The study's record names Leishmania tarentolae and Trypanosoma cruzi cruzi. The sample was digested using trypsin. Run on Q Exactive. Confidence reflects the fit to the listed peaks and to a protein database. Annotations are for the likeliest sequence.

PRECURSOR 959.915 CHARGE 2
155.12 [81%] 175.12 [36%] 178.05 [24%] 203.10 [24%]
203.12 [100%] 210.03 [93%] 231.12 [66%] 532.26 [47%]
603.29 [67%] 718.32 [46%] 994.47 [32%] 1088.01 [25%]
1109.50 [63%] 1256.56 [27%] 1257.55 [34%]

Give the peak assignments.
175.12: y1 +R
532.26: y4 +PME
603.29: y5 +A
718.32: y6 +D
994.47: y8 +YL
1109.50: y9 +D
1256.56: y10 +F
231.12: b2 +VM
203.12: a2
1257.55: y10 M+1

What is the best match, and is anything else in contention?
VMESDTFDYLDAPMER
Confidence: almost certain, 99%
Other contenders: none

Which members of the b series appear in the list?
b2.

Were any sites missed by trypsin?
There are none.

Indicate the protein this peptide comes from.
Pyruvate dehydrogenase E1 component subunit beta (LtaPh_2518000, A0A640KP99, Leishmania tarentolae), residues 301 to 316.

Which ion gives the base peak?
m/z 203.12 is due to a2, that is, the first 2 residues (VM), charge 1+, minus CO.